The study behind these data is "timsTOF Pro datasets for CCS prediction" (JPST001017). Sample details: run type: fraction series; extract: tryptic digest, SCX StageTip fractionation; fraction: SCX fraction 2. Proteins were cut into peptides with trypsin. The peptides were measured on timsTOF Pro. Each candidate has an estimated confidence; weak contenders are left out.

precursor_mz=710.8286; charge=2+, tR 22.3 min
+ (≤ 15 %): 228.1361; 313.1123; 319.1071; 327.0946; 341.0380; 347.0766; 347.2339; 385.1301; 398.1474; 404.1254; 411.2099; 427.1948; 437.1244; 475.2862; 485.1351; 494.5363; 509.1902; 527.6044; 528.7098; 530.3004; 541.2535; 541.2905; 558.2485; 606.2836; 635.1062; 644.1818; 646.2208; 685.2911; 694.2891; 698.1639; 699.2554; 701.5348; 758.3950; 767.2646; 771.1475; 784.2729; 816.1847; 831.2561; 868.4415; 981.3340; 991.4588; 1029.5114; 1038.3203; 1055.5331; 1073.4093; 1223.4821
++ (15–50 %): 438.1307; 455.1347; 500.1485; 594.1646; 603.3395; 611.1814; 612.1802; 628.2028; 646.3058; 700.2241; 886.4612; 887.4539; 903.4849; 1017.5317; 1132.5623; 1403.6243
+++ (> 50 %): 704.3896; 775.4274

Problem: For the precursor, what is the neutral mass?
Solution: The m/z less the proton mass (1.00728), all multiplied by 2, is 1419.643 Da.

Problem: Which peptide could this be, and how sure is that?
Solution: EC(+57.02)NNQATQQSLK
Confidence: almost certain

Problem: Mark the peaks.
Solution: y3 at 347.2339; y4 at 475.2862; y5 at 603.3395; y6 at 704.3896; y7 at 775.4274; y8 at 903.4849; y9 at 1017.5317; y11^2 at 646.3058; b3 at 404.1254; b5 at 646.2208; y7-NH3 at 758.3950; y8-NH3 at 886.4612; b4-H2O at 500.1485; b5-H2O at 628.2028; b6-H2O at 699.2554; b6-NH3 at 700.2241

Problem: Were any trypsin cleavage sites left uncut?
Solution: No, none.

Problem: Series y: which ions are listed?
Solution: y3, y4, y5, y6, y7, y8, y9 and y11.

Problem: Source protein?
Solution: Phosphate starvation-inducible protein PsiF (psiF, P0AFM4), residues 79 to 90.

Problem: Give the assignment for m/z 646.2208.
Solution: The ion observed at m/z 646.2208 is b5. It represents the first 5 residues (ECNNQ), charge 1+.